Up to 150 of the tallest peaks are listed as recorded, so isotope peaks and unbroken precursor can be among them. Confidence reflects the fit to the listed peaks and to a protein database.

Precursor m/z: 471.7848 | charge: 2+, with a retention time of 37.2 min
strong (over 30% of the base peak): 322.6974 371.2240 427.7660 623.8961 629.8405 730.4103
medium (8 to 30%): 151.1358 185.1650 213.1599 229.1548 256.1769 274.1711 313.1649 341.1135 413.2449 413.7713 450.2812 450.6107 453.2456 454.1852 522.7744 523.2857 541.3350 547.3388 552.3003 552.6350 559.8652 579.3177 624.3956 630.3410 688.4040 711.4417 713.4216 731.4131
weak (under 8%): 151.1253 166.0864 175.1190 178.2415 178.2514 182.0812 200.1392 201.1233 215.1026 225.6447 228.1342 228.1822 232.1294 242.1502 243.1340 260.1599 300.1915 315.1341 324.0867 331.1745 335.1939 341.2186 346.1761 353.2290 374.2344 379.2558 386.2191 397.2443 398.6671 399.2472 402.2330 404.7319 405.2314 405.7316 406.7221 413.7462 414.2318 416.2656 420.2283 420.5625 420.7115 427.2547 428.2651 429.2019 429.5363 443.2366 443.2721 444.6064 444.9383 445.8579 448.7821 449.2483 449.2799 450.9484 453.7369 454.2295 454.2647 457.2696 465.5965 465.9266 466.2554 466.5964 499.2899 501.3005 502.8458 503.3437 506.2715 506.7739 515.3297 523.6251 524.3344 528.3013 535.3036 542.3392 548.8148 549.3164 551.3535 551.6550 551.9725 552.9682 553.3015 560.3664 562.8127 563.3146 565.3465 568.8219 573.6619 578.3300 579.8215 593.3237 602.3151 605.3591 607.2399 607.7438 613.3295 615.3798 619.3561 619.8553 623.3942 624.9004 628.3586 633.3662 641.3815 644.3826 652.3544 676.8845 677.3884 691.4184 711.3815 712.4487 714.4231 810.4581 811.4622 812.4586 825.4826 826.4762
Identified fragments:
232.1294,y2+
402.2330,y4+
602.3151,y6+
730.4103,y7+
213.1599,b2+
541.3350,b5+
711.4417,b7+
825.4826,b8+
413.2449,b8++
215.1026,y2-NH3+
404.7319,b8-NH3++
185.1650,a2+
405.2314,b8-NH3++ iso1
413.7462,b8++ iso1
542.3392,b5+ iso1
712.4487,b7+ iso1
731.4131,y7+ iso1
Top hit: LVKEAGLNV 95%
Theoretical neutral mass: 941.5546 Da | Error: +0.5 ppm | Organism: Homo sapiens | Precursor neutral mass: 941.555 Da
Another precursor seems to contribute: RVPPPPPIA (2+, m/z 472.29): b2+ 256.1769, y3+ 300.1915, b3+ 353.2290, y4+ 397.2443, b4+ 450.2812, b5+ 547.3388, y7+ 688.4040

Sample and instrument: This sample is of Homo sapiens origin. Sample conditions: material: CD34-enriched hematopoietic progenitor cells from mobilized blood; clinical group: benign (no hematological malignancy); extract: HLA class I peptides (W6/32 immunoaffinity); method: nano-LC-MS/MS, Orbitrap Fusion Lumos, CID, positive. Was there a digestion step? No, the peptides were measured without protease treatment. MS/MS fragmentation: CID.